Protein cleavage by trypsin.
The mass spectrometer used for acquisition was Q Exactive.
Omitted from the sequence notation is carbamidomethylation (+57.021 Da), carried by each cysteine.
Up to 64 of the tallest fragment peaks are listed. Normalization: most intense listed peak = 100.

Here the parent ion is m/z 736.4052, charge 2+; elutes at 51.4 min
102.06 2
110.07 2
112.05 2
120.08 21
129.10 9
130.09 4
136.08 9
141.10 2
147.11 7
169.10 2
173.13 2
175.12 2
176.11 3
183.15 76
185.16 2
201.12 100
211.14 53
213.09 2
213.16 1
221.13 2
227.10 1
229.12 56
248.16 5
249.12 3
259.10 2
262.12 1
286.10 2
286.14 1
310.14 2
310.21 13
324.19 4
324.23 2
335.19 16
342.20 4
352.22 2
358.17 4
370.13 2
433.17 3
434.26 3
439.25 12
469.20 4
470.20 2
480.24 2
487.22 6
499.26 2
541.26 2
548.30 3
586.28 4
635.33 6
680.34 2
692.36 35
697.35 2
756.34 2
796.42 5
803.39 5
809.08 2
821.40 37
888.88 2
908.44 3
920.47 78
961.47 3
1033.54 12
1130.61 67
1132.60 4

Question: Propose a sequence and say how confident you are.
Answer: DILPIVEGSNVSTK (0.99)

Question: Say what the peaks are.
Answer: 102.06 [E immonium] | 129.10 [y1-18] | 130.09 [y1-17] | 147.11 [y1] | 183.15 [internal-LP-28] | 185.16 [internal-IV-28] | 201.12 [a2] | 211.14 [internal-LP] | 213.16 [internal-IV] | 229.12 [b2] | 248.16 [y2] | 259.10 [internal-GSN] | 286.14 [internal-VEG] | 310.21 [internal-PIV] | 324.19 [b3-18] | 324.23 [internal-ILP] | 335.19 [y3] | 342.20 [b3] | 358.17 [internal-GSNV] | 434.26 [y4] | 439.25 [b4] | 548.30 [y5] | 635.33 [y6] | 692.36 [y7] | 803.39 [y8-18] | 821.40 [y8] | 920.47 [y9] | 1130.61 [y11]

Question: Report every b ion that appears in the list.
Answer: b2, b3 and b4.